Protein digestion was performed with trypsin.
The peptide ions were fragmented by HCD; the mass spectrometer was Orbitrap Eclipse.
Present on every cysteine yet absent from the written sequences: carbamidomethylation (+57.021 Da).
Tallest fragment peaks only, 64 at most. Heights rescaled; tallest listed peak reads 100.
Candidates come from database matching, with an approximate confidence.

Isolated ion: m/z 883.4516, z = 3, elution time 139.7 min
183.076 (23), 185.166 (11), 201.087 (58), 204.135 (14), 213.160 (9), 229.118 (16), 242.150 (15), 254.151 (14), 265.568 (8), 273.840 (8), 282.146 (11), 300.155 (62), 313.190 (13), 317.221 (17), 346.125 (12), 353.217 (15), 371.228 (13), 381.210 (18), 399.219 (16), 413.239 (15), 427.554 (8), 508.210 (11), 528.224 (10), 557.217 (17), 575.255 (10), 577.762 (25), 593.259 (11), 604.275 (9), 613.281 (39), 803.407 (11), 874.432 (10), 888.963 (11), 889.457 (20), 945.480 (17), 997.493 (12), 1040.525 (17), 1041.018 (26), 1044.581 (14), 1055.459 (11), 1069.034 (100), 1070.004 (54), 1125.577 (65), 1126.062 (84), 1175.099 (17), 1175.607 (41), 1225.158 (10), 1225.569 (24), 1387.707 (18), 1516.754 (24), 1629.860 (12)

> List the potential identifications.
EAVVLGSTDFLEDDIEKIVEELGK 0.99

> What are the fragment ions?
y2 at 204.135, y3 at 317.221, y9 at 1044.581, y12 at 1387.707, y13 at 1516.754, y14 at 1629.860, y15^2 at 888.963, y18^2 at 1040.525, y19^2 at 1069.034, y20^2 at 1125.577, y21^2 at 1175.099, b2 at 201.087, b3 at 300.155, b4 at 399.219, b2-H2O at 183.076, b3-H2O at 282.146, b4-H2O at 381.210, a4 at 371.228, internal VL-CO at 185.166, internal VL at 213.160, internal DI at 229.118, y18^2 13C at 1041.018, y21^2 13C at 1175.607

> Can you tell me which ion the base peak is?
The annotation at m/z 1069.034 is y19^2, which stands for the last 19 residues (GSTDFLEDDIEKIVEELGK), charge 2+.

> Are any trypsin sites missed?
The chain stayed uncut after K17, which makes 1.